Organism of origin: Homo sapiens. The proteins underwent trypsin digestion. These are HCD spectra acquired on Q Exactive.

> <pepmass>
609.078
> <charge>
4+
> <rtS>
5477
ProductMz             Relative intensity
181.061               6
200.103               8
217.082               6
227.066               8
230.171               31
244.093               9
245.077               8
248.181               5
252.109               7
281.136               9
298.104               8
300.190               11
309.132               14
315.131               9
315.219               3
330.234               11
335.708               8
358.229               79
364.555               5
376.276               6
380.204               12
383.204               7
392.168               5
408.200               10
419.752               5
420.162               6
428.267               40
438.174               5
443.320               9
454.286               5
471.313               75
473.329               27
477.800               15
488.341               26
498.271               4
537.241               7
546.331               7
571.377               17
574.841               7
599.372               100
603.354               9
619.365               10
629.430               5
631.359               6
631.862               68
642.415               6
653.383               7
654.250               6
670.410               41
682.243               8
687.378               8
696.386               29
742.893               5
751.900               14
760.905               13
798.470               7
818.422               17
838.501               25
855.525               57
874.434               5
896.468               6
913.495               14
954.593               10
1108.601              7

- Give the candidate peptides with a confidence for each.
  #1 (+229.16)-QLQAQDEEGGGHVPERPK(+229.16)	firm, 99%

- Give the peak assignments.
    200.103 int(QA)
  217.082 int(DE-CO)
  227.066 int(DE-H2O)
  230.171 tag ion
  244.093 int(QD)
  245.077 int(DE)
  252.109 int(GGH)
  309.132 int(GGGH)
  315.131 int(AQD)
  315.219 y3++
  330.234 a1
  358.229 b1
  364.555 y7+++
  376.276 y1
  383.204 int(PER)
  419.752 y5-NH3++
  428.267 y5++
  443.320 a2
  454.286 b2-NH3
  471.313 b2
  473.329 y2
  477.800 y6++
  546.331 y7++
  571.377 a3
  574.841 y8++
  599.372 b3
  603.354 y9++
  629.430 y3
  631.862 y10++
  642.415 a4
  653.383 b4-NH3
  670.410 b4
  687.378 y11-H2O++
  696.386 y11++
  751.900 y12-H2O++
  760.905 y12++
  798.470 b5
  818.422 y13++
  838.501 y5-NH3
  855.525 y5
  896.468 b6-NH3
  913.495 b6
  954.593 y6

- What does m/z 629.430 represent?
  The ion y3 accounts for m/z 629.430: the last 3 residues (RPK), charge 1+.

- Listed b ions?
  b1, b2, b3, b4, b5 and b6.

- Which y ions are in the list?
  y1, y2, y3, y5, y6, y7, y8, y9, y10, y11, y12 and y13.

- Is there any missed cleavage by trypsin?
  No missed cleavages.